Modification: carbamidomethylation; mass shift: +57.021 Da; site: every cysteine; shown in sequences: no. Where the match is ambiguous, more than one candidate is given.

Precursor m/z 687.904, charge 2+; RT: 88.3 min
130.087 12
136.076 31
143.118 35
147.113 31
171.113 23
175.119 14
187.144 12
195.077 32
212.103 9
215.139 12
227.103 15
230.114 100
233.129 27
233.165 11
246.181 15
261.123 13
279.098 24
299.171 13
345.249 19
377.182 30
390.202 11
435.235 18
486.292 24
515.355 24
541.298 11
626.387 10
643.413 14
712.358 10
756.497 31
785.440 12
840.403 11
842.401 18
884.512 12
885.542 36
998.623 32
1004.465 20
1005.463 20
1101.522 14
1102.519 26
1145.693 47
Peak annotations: y1 147.113, y2 246.181, y3 345.249, y5 515.355, y6 643.413, y7 756.497, y8 885.542, y9 998.623, y10 1145.693, b2 230.114, b3 377.182, y1-NH3 130.087, y6-NH3 626.387, b2-H2O 212.103, int. GI-CO 143.118, int. GI 171.113, int. IQG 299.171, int. FLE 390.202
Candidate: TQFLEIQGIVVK (near certain, 99%)
Calculated mass: 1373.7919 Da
Matched intensity: 56%
Bonds covered: 9 of 11
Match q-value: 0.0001
From protein: FAD-binding domain-containing protein (KK1_049520, A0A151UEC4)
Measured neutral mass: 1373.793 Da

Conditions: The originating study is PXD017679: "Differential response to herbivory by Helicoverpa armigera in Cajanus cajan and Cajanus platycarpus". The specimen is from Cajanus cajan. Sample conditions: material: leaf. Digest: trypsin. Instrument used: Q Exactive HF.